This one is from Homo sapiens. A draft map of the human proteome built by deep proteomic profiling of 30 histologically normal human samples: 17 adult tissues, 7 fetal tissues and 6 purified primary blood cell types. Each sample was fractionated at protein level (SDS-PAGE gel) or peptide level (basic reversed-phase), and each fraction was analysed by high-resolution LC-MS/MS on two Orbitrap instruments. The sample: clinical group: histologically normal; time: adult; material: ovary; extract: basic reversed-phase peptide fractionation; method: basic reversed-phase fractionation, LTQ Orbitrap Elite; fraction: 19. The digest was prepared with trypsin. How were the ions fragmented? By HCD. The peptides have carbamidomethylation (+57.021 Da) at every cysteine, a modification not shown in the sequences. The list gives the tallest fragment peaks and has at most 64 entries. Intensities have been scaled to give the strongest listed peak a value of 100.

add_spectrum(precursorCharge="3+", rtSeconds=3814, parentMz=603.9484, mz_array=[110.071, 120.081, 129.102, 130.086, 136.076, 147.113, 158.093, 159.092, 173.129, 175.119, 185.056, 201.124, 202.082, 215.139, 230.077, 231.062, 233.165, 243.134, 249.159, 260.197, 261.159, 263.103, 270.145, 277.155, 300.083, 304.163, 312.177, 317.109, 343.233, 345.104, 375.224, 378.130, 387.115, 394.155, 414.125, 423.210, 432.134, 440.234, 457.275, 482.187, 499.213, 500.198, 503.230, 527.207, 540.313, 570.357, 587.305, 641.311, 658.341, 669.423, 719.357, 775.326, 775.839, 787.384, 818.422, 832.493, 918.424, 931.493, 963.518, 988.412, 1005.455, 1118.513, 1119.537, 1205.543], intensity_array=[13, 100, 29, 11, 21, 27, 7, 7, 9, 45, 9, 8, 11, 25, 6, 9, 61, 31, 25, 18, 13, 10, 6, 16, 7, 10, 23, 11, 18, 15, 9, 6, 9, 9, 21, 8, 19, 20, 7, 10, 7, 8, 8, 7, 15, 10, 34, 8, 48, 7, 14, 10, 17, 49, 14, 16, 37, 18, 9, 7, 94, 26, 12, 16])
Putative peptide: IFNDN(+0.98)SLSMEAFQHR (possible, 55%) / IFN(+0.98)DNSLSMEAFQHR (possible, 40%)
Source protein: Signal transducer and activator of transcription 6 (STAT6, P42226)
Location: 481-495
Protein's organism: Homo sapiens
Fragment annotation (best match): 175.119 -> y1 | 312.177 -> y2 | 440.234 -> y3 | 587.305 -> y4 | 658.341 -> y5 | 787.384 -> y6 | 918.424 -> y7 | 1005.455 -> y8 | 503.230 -> y8++ | 261.159 -> b2 | 158.093 -> y1-NH3 | 423.210 -> y3-NH3 | 641.311 -> y5-NH3 | 233.165 -> a2 | 173.129 -> int SL-CO | 201.124 -> int SL | 202.082 -> int ND-CO | 230.077 -> int ND | 231.062 -> int DN(+0.98) | 345.104 -> int NDN(+0.98) | 432.134 -> int NDN(+0.98)S | 110.071 -> H immonium | 120.081 -> F immonium